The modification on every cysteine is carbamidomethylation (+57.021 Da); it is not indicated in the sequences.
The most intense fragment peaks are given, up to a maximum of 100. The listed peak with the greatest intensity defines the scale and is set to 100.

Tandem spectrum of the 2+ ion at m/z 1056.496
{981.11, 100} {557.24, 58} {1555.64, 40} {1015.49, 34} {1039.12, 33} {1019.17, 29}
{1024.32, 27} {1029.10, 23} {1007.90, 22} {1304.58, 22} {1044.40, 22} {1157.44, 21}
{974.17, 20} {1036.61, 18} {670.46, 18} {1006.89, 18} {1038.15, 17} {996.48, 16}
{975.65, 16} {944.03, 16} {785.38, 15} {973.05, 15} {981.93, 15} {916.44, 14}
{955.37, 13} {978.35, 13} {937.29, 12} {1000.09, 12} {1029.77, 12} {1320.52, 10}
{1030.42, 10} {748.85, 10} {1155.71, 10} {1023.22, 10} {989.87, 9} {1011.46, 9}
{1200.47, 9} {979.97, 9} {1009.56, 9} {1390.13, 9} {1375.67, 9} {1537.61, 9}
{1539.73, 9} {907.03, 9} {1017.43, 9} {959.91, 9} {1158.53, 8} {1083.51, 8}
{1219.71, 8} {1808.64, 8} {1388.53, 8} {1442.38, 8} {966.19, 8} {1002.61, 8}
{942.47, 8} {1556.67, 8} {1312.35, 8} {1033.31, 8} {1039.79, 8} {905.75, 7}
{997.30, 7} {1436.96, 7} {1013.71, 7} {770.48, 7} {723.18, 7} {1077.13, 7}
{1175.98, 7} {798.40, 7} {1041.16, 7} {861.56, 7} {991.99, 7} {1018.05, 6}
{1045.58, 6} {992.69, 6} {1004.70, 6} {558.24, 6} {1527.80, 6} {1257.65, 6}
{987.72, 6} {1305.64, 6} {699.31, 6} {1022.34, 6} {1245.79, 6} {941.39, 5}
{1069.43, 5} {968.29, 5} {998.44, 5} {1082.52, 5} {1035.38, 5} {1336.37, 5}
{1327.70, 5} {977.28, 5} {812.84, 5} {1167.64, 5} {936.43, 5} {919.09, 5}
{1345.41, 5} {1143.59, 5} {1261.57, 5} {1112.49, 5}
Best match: ETM(+15.99)DMLAFLGMADLPGVER, low; ETMDM(+15.99)LAFLGMADLPGVER, low
The site of the modification is ambiguous.
What each peak is under the best match: 557.24 [y5], 1555.64 [b14], 1304.58 [y12], 1044.40 [y10], 1157.44 [y11], 670.46 [y6], 785.38 [y7], 955.37 [b8], 937.29 [b8-H2O], 1375.67 [y13], 1537.61 [b14-H2O], 1158.53 [y11 iso1], 1808.64 [b17], 1556.67 [b14 iso1], 991.99 [y18^2], 1045.58 [y10 iso1], 558.24 [y5 iso1], 1305.64 [y12 iso1], 941.39 [y17^2]

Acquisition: Enzyme used for proteolysis: trypsin. Ions fragmented via CID. Low-resolution MS/MS; allow 0.5 m/z on fragment masses.